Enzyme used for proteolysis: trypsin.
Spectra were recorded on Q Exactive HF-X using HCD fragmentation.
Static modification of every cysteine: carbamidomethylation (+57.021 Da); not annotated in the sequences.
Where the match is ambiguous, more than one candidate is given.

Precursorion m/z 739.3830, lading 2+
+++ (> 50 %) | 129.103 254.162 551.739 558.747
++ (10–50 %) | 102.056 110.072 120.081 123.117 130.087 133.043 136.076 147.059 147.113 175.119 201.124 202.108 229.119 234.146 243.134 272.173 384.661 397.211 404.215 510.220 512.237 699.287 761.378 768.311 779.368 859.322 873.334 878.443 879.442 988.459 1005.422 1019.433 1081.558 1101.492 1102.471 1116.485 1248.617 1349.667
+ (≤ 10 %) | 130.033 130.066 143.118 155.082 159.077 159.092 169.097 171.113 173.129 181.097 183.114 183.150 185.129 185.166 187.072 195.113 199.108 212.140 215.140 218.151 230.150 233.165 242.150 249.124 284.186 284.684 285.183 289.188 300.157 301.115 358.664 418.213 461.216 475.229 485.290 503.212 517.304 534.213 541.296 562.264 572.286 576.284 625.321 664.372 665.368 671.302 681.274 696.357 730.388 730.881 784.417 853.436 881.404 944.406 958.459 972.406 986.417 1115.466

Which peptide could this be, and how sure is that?
- KTFIEYAIDYSK	near certain, 99%

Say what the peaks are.
102.06 (imm. E) | 120.08 (imm. F) | 129.10 (y1-H2O) | 130.09 (y1-NH3) | 136.08 (imm. Y) | 147.11 (y1) | 212.14 (b2-H2O) | 230.15 (b2) | 234.15 (y2) | 300.16 (internal AID) | 397.21 (y3) | 512.24 (y4) | 625.32 (y5) | 696.36 (y6) | 988.46 (y8) | 1081.56 (b9) | 1248.62 (y10) | 1349.67 (y11)

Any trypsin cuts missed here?
1 missed: after K1.

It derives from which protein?
Enoyl-(Acyl carrier protein) reductase (Esi_0036_0144, D8LLF7), residues 296 to 307.